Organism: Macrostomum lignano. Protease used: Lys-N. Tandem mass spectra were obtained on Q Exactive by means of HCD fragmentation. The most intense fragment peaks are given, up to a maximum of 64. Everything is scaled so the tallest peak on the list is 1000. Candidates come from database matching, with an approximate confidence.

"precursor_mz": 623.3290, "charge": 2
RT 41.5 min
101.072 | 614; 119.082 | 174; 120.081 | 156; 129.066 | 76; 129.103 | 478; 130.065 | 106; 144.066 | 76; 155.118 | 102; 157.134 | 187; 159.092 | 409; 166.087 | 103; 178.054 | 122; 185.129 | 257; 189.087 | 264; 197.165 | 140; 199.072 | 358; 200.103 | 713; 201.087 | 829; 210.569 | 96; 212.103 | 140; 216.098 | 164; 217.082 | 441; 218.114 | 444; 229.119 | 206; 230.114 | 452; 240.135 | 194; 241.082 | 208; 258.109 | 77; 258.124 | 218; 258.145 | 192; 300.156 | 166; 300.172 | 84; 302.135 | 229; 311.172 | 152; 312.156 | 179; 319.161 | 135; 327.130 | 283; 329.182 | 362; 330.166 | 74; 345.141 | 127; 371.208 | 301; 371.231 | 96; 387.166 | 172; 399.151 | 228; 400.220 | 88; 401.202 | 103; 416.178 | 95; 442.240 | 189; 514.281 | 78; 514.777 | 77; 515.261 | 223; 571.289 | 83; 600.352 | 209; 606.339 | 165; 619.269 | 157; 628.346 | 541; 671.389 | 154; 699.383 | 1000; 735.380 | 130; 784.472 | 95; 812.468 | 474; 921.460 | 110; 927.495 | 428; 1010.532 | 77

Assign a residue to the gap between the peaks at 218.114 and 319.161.
Subtraction gives 101.047, which matches the residue mass of threonine (T) (101.048).

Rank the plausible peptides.
KEAWLAIDTQA, near certain, 99%

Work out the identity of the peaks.
y2: 218.114
y3: 319.161
b2: 258.145
b3: 329.182
b4: 515.261
b5: 628.346
b6: 699.383
b7: 812.468
b8: 927.495
b9++: 514.777
y2-H2O: 200.103
y2-NH3: 201.087
y3-NH3: 302.135
y4-H2O: 416.178
b2-H2O: 240.135
b3-H2O: 311.172
b3-NH3: 312.156
b9-H2O: 1010.532
a5: 600.352
a6: 671.389
a7: 784.472
LA-CO internal: 157.134
LA internal: 185.129
DT-CO internal: 189.087
DT-H2O internal: 199.072
TQ-H2O internal: 212.103
DT internal: 217.082
ID internal: 229.119
TQ internal: 230.114
AW internal: 258.124
AID internal: 300.156
WL internal: 300.172
DTQ-H2O internal: 327.130
IDT internal: 330.166
DTQ internal: 345.141
AWL internal: 371.208
EAW internal: 387.166
AIDT internal: 401.202
Imm-Q: 101.072
Imm-W: 159.092

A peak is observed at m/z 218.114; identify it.
The peak at m/z 218.114 is assigned to y2, which represents the last 2 residues (QA), charge 1+.